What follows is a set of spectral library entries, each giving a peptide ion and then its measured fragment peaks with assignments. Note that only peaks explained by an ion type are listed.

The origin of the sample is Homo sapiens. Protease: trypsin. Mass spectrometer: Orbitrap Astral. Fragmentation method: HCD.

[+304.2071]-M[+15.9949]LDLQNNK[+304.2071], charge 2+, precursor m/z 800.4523
(305.216,47.3) <whole tag>
(451.318,66.8) <y1+>
(452.250,37.7) <b1+>
(565.363,71.4) <y2+>
(616.360,74.3) <b3-CH4SO+>
(679.409,54.6) <y3+>
(680.367,29.1) <b3+>
(729.445,55.4) <b4-CH4SO+>
(768.453,69.6) <precursor-CH4SO++>
(790.436,33.6) <y4-NH3+>
(807.462,41.0) <y4+>
(920.546,100.0) <y5+>
(1149.601,22.1) <b7+>
Reliability: 0.99

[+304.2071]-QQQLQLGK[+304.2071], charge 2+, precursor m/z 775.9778
(370.206,25.3) <internal QQL>
(433.273,38.2) <b1+>
(451.326,21.3) <y1+>
(508.338,81.7) <y2+>
(561.332,24.6) <b2+>
(621.422,44.5) <y3+>
(671.385,19.8) <b3-H2O+>
(689.386,45.7) <b3+>
(732.471,21.5) <y4-NH3+>
(749.489,100.0) <y4+>
(767.475,80.1) <precursor-NH3++>
(802.470,76.3) <b4+>
(930.533,24.5) <b5+>
Reliability: 0.99